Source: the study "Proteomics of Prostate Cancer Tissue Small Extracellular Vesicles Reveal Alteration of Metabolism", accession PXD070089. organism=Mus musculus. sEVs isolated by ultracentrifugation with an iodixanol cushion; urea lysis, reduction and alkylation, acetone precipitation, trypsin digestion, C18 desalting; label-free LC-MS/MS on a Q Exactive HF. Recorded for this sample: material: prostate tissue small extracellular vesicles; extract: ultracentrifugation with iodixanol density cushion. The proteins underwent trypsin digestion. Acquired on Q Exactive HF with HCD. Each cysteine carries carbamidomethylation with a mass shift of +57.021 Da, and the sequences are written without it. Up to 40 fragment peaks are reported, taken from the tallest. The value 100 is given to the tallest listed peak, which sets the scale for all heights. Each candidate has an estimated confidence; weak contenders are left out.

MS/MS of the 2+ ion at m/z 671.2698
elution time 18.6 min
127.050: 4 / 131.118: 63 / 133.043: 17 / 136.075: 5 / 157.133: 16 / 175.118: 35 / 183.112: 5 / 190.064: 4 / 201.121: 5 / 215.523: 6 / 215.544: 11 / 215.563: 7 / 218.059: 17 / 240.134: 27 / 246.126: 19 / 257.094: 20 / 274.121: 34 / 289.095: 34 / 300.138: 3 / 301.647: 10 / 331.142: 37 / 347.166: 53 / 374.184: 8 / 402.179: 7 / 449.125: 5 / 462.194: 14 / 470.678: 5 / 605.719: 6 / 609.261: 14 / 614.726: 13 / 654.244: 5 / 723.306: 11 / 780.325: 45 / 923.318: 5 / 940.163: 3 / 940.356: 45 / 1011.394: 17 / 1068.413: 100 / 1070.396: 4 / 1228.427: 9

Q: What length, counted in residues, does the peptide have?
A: Length: 12 residues.

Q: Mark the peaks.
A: 175.118 is y1; 347.166 is y3; 462.194 is y4; 609.261 is y5; 723.306 is y6; 780.325 is y7; 940.356 is y8; 470.678 is y8++; 1011.394 is y9; 1068.413 is y10; 614.726 is y11++; 274.121 is b2; 331.142 is b3; 402.179 is b4; 605.719 is y11-H2O++; 246.126 is a2; 374.184 is a4; 190.064 is internal-CG-CO; 218.059 is internal-CG; 289.095 is internal-CGA; 449.125 is internal-CGAC; 133.043 is Imm-C(cam)

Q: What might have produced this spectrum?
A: LCGACGNFDGDR
Assignment confidence: 99%
Close rivals: nothing close

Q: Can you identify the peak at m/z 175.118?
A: m/z 175.118 is assigned as y1, that is, the last residue (R), charge 1+.

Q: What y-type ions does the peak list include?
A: y1, y3, y4, y5, y6, y7, y8, y9, y10 and y11.